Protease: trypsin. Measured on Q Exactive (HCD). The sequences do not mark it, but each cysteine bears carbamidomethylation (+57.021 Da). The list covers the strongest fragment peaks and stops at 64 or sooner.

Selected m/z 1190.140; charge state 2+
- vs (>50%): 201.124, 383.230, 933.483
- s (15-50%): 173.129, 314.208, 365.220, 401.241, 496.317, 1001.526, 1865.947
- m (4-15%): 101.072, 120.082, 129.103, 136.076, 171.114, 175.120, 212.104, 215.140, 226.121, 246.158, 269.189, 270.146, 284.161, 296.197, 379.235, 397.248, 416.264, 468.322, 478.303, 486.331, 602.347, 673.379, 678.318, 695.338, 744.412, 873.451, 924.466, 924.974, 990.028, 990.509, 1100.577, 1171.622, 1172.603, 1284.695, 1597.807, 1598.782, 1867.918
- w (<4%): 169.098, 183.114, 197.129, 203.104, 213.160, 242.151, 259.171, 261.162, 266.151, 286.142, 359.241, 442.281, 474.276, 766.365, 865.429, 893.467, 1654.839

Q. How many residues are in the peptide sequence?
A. 23 residues.

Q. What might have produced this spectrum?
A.
  TVISIPNGPSELAVQEAAWGLAR [very strong, 99%]

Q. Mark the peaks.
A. 383.230 b4-H2O | 201.124 b2 | 933.483 y18 2+ | 401.241 b4 | 1865.947 y18 | 173.129 a2 | 314.208 b3 | 496.317 b5-H2O | 1001.526 y9 | 296.197 b3-H2O | 416.264 y4 | 1171.622 y11 | 175.120 y1 | 602.347 y5 | 924.974 y18-NH3 2+ | 673.379 y6 | 1100.577 y10 | 924.466 y18-H2O 2+ | 1284.695 y12 | 744.412 y7 | 246.158 y2 | 990.028 y19 2+ | 1597.807 y15 | 212.104 internal PN | 873.451 y8 | 171.114 internal AV | 101.072 immonium Q | 183.114 b2-H2O | 1654.839 y16 | 242.151 internal GLA | 213.160 internal VI | 359.241 y3

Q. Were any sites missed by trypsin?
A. No site was missed.

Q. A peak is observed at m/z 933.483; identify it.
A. Peak at m/z 933.483, assigned y18 2+: the last 18 residues (PNGPSELAVQEAAWGLAR), charge 2+.